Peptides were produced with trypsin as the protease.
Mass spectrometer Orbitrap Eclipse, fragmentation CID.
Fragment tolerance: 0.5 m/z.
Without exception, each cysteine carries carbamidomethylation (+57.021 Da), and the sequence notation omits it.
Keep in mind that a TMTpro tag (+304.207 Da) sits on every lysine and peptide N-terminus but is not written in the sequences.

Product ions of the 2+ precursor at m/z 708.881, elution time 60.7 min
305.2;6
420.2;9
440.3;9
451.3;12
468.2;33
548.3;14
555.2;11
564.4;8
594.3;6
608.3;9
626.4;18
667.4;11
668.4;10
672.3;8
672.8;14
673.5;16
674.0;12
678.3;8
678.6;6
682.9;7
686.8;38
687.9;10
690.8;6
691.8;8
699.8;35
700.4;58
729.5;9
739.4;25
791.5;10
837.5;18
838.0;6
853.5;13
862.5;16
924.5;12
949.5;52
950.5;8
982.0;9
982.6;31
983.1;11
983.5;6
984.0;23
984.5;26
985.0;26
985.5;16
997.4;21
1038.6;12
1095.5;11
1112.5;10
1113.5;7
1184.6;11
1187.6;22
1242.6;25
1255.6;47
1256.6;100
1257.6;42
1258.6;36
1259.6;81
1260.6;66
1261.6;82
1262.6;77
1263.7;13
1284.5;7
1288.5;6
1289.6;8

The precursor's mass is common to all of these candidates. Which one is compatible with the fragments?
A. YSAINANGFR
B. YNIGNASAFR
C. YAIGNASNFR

YSAINANGFR, candidate A.

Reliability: confident, 99%
Interpreted peaks:
305.2,y2-NH3
440.3,a1
468.2,b1
555.2,b2
564.4,y5
608.3,b3-H2O
626.4,b3
678.3,y6
699.8,prec-H2O²⁺
739.4,b4
791.5,y7
853.5,b5
862.5,y8
924.5,b6
949.5,y9
950.5,y9 M+1
1038.6,b7
1095.5,b8
1242.6,b9